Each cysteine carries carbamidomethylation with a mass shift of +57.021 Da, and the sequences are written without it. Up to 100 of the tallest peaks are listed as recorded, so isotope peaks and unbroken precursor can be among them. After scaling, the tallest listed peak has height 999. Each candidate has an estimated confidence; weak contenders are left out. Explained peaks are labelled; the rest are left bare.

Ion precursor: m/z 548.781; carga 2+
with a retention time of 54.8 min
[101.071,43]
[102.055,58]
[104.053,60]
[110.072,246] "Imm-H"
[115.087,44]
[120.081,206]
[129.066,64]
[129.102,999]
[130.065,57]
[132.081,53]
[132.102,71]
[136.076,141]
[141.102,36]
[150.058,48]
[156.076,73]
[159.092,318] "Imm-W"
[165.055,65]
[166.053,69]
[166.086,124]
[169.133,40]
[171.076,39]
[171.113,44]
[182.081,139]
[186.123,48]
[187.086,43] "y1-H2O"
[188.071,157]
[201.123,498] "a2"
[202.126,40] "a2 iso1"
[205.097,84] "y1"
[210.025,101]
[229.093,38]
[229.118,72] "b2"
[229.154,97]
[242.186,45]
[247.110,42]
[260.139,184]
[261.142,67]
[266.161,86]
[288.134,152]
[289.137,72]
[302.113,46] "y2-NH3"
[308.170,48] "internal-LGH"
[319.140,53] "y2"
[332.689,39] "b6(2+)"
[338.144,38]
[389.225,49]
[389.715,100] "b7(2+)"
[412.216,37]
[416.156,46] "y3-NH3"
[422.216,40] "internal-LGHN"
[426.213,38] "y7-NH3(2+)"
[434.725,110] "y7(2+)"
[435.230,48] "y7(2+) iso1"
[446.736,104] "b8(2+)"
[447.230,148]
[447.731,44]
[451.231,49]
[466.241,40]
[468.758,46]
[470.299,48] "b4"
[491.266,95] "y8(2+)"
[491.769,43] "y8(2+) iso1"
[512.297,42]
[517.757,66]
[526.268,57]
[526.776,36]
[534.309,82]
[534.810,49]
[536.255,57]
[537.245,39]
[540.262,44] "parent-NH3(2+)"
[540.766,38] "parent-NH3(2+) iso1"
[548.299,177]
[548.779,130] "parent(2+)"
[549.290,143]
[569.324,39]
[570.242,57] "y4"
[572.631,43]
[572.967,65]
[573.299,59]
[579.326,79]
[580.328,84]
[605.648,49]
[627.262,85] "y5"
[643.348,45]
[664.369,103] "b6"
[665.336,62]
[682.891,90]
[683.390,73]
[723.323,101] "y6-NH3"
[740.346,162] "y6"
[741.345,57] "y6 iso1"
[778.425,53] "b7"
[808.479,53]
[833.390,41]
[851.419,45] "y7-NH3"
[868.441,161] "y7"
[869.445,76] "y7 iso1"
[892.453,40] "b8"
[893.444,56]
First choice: DLKLGHNNW
P(correct): 99%
Theoretical neutral mass: 1095.5461 Da
Share of listed intensity explained: 37%
Bonds covered: 8 of 8
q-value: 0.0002
From protein: E3 ubiquitin-protein ligase UBR4 (UBR4, Q5T4S7)
Taxon: Homo sapiens
Observed mass: 1095.547 Da

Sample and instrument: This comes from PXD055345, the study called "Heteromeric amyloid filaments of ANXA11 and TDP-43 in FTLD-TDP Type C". The biological source of the sample is Homo sapiens. Experimental condition: material: prefrontal cortex, sarkosyl-insoluble filament extract; clinical group: FTLD-TDP type C; extract: sarkosyl-insoluble, chymotrypsin digest; fraction: 3. Proteolytic enzyme: chymotrypsin. Acquisition details: instrument Q Exactive Plus, fragmentation HCD.